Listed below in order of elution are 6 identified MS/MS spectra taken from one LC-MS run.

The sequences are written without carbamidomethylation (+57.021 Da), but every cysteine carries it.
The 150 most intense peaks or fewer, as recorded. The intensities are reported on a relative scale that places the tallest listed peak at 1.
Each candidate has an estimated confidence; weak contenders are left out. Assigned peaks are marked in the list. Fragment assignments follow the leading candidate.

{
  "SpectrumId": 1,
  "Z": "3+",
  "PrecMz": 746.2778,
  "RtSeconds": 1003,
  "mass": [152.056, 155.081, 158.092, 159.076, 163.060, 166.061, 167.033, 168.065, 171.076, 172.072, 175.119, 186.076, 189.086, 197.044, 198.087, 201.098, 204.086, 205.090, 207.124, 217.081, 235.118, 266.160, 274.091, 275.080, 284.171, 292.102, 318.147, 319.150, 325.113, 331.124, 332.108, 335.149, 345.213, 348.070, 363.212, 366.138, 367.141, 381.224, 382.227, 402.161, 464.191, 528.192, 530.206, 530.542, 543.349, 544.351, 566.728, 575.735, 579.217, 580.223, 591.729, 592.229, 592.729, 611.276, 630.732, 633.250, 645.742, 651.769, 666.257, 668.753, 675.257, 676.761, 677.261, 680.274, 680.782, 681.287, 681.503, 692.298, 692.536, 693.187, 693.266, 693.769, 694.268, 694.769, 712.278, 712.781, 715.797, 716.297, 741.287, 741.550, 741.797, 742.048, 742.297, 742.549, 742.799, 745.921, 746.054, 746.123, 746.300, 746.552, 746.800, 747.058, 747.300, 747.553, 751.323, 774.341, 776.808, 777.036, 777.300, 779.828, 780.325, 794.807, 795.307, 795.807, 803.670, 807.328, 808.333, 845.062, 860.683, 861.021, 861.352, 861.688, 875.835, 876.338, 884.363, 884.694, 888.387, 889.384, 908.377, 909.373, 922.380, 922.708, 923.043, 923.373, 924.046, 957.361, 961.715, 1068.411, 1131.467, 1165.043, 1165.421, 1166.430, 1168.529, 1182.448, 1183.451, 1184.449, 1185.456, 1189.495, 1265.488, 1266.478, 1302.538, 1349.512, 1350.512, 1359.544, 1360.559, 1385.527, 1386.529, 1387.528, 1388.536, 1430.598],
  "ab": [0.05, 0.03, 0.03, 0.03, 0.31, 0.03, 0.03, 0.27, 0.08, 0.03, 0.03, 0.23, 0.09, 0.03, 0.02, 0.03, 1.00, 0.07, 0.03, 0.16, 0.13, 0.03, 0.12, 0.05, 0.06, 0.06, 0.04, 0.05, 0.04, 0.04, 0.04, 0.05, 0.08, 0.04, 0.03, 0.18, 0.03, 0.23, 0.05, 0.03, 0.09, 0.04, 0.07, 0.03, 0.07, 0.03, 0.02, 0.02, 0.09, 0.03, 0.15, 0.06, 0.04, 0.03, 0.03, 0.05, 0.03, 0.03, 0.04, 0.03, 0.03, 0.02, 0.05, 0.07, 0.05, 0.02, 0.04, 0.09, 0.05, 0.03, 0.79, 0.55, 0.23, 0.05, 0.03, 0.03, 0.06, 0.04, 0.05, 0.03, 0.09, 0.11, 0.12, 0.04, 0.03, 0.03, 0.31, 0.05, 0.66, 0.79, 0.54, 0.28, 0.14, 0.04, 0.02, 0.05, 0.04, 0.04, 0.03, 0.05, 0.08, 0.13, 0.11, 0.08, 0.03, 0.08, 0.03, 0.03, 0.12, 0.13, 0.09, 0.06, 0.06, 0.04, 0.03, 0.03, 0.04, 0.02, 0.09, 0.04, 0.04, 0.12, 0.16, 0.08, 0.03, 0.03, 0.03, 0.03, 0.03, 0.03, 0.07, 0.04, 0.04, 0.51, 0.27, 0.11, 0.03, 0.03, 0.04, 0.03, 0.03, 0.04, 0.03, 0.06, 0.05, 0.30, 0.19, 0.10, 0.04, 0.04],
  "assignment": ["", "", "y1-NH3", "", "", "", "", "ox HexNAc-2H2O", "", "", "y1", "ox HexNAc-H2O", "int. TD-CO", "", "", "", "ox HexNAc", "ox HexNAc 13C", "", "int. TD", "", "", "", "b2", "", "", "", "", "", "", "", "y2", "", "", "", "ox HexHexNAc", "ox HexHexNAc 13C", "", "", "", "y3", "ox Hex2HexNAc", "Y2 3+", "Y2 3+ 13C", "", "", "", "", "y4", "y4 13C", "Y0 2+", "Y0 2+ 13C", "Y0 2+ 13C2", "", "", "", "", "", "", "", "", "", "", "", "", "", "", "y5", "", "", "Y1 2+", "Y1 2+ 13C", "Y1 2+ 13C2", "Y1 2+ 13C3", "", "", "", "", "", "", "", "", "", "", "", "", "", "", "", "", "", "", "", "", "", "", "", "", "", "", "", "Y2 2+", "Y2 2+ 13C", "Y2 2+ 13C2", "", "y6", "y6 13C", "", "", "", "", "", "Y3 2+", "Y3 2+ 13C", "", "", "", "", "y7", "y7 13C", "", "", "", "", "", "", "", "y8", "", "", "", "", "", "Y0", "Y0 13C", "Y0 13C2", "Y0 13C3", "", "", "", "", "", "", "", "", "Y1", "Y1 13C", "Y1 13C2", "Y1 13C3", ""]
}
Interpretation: NCTDIDECR with an N-glycan of about 1054 Da, composition not settled
Match probability: 90%

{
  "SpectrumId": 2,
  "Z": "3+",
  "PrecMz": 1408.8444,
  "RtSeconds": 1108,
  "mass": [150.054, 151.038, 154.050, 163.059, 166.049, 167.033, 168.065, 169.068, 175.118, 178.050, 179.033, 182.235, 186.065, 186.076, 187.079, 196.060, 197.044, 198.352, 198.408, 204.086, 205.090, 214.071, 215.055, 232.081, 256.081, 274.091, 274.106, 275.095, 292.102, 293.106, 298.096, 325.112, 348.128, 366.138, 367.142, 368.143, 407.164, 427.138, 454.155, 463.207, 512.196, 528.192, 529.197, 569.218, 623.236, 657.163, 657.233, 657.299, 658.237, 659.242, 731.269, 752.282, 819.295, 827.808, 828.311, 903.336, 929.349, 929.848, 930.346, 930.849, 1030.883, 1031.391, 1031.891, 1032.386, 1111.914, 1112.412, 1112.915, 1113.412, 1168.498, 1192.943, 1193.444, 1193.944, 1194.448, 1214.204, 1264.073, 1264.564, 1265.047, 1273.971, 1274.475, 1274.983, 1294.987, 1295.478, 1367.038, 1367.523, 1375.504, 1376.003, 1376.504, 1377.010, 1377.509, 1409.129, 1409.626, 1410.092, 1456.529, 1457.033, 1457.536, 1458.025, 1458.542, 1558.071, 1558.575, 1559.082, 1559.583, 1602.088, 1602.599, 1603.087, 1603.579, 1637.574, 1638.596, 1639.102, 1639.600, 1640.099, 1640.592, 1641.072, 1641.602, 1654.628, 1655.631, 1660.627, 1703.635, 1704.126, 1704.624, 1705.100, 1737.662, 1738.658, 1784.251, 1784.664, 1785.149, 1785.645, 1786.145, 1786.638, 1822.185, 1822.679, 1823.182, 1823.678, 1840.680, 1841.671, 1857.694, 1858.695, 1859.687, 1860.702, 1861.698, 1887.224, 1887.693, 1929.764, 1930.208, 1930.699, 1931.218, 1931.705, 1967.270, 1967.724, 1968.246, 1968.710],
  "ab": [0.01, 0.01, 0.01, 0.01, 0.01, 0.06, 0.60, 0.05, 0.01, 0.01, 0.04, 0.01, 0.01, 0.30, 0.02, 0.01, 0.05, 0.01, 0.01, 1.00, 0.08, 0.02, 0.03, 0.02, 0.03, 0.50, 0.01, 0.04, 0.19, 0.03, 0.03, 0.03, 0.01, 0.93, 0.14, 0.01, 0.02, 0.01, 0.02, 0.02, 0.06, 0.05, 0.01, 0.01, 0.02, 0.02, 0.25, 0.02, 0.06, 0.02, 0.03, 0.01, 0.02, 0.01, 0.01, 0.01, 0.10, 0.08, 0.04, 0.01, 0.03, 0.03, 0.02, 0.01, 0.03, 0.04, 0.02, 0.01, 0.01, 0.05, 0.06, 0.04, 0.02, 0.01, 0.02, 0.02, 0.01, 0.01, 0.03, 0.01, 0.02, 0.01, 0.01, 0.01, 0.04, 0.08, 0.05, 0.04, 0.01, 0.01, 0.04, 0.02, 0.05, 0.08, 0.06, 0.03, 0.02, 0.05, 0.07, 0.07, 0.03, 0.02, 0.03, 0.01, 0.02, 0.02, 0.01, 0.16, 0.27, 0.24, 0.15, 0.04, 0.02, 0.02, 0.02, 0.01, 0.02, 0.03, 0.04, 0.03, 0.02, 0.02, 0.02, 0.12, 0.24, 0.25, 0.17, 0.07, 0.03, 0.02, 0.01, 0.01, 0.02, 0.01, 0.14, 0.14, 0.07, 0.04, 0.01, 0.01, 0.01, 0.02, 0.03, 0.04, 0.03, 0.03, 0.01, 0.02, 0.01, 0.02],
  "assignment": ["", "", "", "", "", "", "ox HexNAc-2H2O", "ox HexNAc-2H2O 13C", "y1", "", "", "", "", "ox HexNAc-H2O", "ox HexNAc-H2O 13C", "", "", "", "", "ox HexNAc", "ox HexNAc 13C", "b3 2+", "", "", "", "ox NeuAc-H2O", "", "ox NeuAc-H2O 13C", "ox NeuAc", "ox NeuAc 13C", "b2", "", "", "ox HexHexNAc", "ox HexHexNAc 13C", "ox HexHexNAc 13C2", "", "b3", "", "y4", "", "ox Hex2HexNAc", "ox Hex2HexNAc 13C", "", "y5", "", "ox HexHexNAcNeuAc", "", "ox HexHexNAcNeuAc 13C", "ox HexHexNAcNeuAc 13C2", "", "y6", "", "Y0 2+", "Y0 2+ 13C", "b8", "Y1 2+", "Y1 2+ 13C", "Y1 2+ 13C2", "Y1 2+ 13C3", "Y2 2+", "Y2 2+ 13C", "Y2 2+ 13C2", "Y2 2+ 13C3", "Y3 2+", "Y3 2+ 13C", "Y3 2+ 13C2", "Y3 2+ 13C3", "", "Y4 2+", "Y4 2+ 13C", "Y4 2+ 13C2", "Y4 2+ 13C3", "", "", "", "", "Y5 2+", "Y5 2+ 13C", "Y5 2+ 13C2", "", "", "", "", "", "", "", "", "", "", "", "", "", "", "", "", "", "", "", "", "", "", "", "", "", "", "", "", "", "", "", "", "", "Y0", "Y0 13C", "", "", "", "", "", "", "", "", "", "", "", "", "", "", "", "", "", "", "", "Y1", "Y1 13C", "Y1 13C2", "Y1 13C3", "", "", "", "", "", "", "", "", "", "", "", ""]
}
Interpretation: CHEGNGTFECGACR carrying about 2570 Da of N-glycan of unsettled composition
Match probability: 90%

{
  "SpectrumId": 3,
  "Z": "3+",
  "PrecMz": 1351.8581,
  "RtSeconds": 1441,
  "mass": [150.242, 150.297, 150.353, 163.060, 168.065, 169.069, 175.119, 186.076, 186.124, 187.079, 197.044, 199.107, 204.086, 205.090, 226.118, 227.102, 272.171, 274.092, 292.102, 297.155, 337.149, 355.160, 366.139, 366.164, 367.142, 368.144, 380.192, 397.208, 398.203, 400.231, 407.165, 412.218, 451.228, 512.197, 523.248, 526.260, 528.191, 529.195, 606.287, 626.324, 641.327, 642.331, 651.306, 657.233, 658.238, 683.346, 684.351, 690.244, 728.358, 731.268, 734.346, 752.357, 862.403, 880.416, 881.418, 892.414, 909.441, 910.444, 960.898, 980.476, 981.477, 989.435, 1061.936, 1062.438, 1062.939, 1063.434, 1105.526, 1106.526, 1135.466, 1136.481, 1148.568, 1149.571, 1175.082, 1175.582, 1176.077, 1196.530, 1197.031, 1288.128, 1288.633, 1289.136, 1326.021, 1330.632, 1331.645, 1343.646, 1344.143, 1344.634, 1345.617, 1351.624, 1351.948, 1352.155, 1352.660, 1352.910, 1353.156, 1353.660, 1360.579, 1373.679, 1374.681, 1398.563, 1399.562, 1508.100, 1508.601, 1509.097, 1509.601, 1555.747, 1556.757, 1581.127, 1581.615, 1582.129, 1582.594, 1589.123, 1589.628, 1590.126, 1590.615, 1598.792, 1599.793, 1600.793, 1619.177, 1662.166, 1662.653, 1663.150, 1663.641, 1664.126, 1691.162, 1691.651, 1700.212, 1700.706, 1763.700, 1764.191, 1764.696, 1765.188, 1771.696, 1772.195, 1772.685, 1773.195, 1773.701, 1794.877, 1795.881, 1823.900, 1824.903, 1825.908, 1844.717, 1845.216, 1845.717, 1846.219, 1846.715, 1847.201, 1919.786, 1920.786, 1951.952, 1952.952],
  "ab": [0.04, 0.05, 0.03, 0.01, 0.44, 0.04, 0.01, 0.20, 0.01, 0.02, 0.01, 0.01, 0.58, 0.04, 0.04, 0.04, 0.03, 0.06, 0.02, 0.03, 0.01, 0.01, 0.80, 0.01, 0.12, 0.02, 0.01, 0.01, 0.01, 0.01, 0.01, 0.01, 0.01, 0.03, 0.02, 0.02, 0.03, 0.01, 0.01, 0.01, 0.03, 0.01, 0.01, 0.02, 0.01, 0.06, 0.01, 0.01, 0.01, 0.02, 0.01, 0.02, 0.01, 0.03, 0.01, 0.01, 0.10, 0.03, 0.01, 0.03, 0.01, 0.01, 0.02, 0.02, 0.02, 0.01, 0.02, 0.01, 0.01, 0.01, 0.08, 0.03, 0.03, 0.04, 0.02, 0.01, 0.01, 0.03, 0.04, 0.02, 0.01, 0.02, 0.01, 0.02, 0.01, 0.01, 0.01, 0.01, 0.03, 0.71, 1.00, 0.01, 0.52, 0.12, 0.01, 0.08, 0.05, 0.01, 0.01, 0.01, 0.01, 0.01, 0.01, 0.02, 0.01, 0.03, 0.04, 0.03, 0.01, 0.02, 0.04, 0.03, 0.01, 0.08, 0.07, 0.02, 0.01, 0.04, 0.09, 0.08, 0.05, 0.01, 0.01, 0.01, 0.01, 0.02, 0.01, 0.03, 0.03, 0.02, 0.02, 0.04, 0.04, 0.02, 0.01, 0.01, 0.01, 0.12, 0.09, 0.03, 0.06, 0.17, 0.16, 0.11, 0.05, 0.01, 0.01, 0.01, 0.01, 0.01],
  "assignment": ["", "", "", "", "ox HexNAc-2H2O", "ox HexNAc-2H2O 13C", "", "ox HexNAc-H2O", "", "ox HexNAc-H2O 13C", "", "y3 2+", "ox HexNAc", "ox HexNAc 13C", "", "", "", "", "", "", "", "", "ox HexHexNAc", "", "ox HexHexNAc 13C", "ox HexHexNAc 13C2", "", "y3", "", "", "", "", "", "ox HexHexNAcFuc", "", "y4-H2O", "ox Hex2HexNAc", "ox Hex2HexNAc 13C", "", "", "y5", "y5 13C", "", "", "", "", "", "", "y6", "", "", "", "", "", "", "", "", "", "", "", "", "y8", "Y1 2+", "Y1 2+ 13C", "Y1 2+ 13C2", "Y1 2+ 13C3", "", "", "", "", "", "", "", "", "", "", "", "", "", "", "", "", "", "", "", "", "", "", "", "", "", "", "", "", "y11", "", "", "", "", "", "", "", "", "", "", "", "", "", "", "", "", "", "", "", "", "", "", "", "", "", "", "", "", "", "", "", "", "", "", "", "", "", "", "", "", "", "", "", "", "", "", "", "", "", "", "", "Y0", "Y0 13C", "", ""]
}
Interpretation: NPCTSEQNCTSPFSYK carrying about 2134 Da of N-glycan of unsettled composition
Match probability: 90%

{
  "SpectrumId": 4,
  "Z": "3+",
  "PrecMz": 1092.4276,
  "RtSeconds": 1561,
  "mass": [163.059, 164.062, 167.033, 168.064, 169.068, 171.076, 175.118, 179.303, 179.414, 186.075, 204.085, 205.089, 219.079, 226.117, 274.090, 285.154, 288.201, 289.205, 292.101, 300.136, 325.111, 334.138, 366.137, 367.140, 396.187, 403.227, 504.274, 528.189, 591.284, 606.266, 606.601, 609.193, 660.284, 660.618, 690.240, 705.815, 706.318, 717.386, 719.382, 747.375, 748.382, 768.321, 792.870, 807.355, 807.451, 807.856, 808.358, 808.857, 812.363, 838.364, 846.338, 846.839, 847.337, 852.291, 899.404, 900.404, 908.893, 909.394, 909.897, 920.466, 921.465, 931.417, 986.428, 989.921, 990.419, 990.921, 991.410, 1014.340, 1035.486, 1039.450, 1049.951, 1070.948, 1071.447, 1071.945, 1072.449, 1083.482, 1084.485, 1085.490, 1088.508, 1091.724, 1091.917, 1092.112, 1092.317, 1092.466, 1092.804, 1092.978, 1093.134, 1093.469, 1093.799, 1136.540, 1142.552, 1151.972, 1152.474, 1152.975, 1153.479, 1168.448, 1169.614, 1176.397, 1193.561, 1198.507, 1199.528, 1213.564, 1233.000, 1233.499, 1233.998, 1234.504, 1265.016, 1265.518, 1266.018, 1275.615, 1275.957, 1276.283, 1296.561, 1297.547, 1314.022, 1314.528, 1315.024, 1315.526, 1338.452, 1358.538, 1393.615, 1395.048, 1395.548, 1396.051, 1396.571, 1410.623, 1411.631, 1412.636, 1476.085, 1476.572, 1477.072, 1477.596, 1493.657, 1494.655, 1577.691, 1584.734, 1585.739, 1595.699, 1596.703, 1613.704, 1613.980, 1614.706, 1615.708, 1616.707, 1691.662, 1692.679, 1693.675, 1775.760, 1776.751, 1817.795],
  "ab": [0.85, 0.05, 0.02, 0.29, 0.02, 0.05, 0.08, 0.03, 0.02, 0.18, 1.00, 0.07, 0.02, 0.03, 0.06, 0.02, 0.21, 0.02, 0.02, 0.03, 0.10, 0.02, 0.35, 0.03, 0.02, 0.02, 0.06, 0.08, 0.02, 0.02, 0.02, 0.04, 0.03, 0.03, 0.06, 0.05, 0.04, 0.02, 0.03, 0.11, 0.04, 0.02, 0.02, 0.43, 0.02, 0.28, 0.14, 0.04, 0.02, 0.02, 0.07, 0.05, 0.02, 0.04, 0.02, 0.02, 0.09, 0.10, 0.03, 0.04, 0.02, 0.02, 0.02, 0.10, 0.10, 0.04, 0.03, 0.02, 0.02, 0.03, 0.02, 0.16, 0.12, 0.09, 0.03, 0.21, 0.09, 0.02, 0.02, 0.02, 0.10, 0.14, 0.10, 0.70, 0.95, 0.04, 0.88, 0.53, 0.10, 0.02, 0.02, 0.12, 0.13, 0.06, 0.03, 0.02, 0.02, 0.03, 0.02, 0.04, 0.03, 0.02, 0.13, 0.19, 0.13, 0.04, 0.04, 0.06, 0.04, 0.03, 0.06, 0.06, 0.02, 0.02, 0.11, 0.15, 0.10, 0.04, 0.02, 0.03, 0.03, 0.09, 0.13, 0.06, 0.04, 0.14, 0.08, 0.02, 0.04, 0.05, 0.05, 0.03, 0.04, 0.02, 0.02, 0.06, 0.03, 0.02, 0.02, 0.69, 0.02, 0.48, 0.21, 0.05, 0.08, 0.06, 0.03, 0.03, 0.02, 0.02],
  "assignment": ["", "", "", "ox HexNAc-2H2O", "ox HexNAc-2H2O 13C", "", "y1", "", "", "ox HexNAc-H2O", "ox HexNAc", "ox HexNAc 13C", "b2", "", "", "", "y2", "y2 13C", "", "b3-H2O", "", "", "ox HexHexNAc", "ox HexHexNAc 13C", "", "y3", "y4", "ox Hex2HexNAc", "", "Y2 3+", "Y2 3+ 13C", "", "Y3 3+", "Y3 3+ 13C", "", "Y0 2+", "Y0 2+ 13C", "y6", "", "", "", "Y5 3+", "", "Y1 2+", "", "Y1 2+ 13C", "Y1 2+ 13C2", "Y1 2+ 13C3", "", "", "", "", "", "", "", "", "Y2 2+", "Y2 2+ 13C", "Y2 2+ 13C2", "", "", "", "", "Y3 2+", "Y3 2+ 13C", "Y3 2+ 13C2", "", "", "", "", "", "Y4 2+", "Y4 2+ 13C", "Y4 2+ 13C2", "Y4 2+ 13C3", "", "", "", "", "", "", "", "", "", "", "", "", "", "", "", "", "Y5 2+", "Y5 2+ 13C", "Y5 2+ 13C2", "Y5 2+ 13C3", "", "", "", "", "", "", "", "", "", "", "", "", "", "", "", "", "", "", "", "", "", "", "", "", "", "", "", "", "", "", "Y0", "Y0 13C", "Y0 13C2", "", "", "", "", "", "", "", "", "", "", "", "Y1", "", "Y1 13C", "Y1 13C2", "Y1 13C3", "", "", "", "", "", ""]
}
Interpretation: MSVCTDNVTDLR plus an N-glycan near 1865 Da; its composition is open
Match probability: 90%

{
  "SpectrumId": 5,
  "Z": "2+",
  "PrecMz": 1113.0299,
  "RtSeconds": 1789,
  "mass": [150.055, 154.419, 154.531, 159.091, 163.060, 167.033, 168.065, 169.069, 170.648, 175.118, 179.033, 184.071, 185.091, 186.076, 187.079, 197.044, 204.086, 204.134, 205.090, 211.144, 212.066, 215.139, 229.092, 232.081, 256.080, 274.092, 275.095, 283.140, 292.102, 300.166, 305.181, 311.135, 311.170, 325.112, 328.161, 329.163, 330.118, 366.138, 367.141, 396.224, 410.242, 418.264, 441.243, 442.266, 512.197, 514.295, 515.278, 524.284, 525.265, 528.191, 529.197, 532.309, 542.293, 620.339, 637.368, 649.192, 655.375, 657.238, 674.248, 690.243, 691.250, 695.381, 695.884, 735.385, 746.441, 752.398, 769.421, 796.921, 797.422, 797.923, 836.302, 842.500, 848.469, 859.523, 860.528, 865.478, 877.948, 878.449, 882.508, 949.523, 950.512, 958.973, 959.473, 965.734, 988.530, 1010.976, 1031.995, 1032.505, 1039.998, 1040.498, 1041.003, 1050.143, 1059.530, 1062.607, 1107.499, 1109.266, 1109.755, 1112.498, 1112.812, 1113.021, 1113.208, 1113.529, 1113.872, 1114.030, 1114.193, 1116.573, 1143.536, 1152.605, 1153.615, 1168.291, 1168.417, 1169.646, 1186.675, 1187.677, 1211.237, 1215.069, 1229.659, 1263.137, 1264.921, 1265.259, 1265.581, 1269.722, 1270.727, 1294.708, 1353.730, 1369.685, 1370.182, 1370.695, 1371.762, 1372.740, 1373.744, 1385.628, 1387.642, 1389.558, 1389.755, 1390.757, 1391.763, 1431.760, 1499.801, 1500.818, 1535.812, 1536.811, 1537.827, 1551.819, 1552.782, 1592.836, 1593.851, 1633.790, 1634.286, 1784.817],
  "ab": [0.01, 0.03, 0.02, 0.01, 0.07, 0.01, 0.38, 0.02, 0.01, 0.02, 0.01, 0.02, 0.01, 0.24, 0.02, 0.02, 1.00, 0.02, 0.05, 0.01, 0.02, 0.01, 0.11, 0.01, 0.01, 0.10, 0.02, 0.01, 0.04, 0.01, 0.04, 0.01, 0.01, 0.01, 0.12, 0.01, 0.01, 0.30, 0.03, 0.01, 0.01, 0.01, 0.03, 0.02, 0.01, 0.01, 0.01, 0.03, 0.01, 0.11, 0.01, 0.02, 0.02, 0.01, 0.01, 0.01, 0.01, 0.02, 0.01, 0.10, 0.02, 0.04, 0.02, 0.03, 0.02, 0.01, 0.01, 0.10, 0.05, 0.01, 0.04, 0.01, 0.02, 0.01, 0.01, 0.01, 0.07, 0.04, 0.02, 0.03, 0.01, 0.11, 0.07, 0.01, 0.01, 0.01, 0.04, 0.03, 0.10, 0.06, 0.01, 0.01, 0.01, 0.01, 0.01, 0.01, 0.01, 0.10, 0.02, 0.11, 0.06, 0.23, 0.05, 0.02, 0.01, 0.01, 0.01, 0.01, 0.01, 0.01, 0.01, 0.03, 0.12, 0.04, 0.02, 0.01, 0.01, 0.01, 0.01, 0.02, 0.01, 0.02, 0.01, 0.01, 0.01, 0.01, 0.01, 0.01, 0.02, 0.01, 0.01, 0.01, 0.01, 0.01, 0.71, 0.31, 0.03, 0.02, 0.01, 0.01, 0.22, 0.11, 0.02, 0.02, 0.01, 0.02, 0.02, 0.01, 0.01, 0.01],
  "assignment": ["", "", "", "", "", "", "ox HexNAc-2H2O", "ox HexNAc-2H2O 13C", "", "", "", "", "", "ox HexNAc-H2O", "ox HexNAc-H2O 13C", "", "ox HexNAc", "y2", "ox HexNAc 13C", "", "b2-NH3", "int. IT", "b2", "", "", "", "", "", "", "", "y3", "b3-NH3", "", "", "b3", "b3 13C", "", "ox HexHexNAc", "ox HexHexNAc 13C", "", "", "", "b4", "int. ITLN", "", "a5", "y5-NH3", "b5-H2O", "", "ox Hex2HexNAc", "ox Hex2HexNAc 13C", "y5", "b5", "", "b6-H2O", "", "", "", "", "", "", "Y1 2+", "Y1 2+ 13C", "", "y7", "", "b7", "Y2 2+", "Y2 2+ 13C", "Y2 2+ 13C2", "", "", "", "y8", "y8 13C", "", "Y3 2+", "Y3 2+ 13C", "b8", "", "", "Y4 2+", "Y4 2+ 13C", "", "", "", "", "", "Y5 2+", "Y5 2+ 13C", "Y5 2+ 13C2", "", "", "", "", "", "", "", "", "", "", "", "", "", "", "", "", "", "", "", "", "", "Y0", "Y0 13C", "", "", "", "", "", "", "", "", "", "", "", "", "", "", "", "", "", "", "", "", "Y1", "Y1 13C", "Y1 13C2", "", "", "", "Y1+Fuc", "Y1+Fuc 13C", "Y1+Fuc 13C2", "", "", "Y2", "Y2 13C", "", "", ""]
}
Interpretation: NNVITLNITGK plus an N-glycan near 1038 Da; its composition is open
Match probability: 90%

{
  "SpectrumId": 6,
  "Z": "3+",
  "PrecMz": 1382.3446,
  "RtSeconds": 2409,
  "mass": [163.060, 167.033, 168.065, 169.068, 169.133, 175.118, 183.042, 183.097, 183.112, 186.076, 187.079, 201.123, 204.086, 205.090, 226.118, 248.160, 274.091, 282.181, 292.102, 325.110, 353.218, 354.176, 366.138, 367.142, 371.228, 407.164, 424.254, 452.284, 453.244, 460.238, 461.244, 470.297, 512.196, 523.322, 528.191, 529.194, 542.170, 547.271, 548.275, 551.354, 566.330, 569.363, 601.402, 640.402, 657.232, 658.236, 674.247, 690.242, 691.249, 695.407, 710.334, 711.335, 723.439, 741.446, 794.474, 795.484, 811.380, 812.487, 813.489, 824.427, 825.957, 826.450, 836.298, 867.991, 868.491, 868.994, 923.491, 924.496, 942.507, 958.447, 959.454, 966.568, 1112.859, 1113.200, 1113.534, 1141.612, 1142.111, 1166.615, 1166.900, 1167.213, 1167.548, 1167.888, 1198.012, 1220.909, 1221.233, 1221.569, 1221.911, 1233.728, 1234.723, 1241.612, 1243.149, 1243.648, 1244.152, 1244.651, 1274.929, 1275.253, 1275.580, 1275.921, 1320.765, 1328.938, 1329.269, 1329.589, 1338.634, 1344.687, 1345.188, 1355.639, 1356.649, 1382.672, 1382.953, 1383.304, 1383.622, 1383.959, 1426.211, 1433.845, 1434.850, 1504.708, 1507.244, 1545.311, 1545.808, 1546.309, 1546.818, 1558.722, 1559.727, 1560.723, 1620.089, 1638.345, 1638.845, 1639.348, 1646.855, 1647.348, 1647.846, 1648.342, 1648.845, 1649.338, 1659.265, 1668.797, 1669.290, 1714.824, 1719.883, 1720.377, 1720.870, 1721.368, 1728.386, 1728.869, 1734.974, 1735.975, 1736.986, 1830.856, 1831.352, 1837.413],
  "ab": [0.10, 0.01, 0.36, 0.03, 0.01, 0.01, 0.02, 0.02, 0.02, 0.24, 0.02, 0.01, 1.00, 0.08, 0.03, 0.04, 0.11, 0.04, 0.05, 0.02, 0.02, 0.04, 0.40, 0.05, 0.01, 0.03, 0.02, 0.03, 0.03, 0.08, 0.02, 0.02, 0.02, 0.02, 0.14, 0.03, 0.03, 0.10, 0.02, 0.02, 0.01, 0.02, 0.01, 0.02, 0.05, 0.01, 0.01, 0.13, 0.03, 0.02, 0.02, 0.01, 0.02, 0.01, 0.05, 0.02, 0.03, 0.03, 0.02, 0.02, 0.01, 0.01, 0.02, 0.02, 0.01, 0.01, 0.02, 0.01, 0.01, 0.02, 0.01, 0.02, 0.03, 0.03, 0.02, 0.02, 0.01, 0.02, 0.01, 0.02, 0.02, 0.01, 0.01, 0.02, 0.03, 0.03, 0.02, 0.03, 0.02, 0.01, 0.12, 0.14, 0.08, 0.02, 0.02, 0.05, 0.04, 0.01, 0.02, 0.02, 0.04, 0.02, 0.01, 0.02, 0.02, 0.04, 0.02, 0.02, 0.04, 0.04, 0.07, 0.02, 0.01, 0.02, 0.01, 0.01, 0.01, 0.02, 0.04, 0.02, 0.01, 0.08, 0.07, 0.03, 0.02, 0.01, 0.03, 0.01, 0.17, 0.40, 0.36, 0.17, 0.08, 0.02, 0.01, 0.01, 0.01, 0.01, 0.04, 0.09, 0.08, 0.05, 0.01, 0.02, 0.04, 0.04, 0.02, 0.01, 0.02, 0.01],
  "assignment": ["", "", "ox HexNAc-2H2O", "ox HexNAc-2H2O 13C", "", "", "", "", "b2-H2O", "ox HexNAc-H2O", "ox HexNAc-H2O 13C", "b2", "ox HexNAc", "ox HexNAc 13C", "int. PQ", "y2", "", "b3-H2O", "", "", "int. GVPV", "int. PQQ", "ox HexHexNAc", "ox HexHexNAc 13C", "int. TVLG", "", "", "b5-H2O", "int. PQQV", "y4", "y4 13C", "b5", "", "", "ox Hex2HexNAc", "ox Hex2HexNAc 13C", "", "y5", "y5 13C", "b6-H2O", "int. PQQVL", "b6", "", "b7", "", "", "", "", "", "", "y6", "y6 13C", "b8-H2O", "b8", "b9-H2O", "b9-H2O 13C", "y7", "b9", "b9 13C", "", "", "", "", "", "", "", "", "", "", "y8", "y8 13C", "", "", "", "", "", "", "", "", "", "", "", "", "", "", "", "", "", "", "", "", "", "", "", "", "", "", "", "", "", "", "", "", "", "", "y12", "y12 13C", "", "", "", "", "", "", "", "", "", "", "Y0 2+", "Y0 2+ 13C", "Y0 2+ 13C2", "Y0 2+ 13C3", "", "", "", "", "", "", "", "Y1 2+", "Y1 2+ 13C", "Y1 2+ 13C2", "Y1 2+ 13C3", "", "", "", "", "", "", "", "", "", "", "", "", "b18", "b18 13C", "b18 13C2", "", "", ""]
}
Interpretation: VTVLGVATAPQQVLSNGVPVSNFTYSPDTK plus an N-glycan near 1054 Da; its composition is open, taking the precursor as the M+1 isotope peak
Match probability: 90%

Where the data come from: Proteins digested either in solution (ISD) or by protein aggregation capture (PAC); optional plasma pretreatments coded SMSC and RPR; LC-MS/MS proteomics. Proteins were subjected to digestion with trypsin. How were the ions fragmented? By HCD.